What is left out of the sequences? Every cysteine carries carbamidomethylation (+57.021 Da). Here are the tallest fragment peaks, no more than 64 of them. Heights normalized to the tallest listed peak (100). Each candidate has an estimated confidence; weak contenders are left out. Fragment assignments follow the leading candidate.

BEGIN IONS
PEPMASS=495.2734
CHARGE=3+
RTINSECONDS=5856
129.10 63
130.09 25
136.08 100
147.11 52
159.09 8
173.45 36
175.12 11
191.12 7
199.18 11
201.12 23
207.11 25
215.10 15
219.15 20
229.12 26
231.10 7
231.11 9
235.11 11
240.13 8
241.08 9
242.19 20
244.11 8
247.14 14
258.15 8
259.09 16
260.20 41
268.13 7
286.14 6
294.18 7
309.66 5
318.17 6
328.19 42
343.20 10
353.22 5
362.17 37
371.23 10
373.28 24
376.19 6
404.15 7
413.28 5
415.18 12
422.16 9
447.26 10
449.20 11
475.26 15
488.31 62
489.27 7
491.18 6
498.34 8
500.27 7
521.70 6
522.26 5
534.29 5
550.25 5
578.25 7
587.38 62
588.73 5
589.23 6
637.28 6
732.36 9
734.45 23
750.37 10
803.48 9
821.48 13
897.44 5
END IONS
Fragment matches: 147.11: y1, 260.20: y2, 373.28: y3, 488.31: y4, 587.38: y5, 734.45: y6, 821.48: y7, 242.19: b2, 371.23: b3, 500.27: b4, 750.37: b6, 897.44: b7, 129.10: y1-H2O, 130.09: y1-NH3, 353.22: b3-H2O, 732.36: b6-H2O, 489.27: precursor-H2O^3+, 201.12: DL-CO internal, 207.11: SF-CO internal, 215.10: VD internal, 219.15: FV-CO internal, 229.12: DL internal, 231.10: EE-CO internal, 235.11: SF internal, 240.13: KE-H2O internal, 241.08: EE-H2O internal, 247.14: FV internal, 258.15: KE internal, 259.09: EE internal, 328.19: VDL internal, 362.17: FVD internal, 404.15: EEY-H2O internal, 422.16: EEY internal, 449.20: SFVD internal, 475.26: FVDL internal, 550.25: KEEY internal, 136.08: immonium Y
Proposed sequence: LKEEYSFVDLIK (99%)
Calculated mass: 1482.7970 Da
Matched intensity: 79%
Bonds covered: 10 of 11
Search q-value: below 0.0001
Protein: Anthranilate synthase component 1 (pabB, D5RFM2)
Protein positions: 346-357
Measured neutral mass: 1482.798 Da
Order not shown by the fragments: L1-K2

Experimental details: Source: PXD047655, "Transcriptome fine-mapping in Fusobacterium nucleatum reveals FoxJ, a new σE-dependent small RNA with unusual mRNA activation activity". Sample: Fusobacterium nucleatum subsp. nucleatum ATCC 23726. Recorded for this sample: strain: ATCC 23726; material: cells; genome: NZ_CP028109.1. Proteins were cut into peptides with trypsin. Acquired on Orbitrap Fusion with HCD.